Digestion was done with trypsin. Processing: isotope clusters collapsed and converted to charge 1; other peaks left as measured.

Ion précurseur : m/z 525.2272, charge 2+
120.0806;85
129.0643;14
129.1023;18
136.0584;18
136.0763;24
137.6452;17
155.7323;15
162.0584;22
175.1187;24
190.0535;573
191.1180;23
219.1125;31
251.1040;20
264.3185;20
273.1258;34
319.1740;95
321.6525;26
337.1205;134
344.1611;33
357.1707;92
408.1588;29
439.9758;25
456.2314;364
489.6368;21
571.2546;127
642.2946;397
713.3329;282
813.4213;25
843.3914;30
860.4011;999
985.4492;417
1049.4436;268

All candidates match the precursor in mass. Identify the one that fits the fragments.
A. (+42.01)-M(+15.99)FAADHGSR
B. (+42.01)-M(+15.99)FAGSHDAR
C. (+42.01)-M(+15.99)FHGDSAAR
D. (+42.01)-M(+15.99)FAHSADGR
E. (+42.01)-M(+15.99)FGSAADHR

A ((+42.01)-M(+15.99)FAADHGSR).

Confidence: secure
Ions assigned: Imm-F (120.0806); a1 (162.0584); y1 (175.1187); b1 (190.0535); int. FA-CO (191.1180); int. FA (219.1125); b2-CH4SO (273.1258); y3 (319.1740); y6^2+ (321.6525); b2 (337.1205); b3-CH4SO (344.1611); y7^2+ (357.1707); b3 (408.1588); y4 (456.2314); y5 (571.2546); y6 (642.2946); y7 (713.3329); y8 (860.4011); precursor (1049.4436)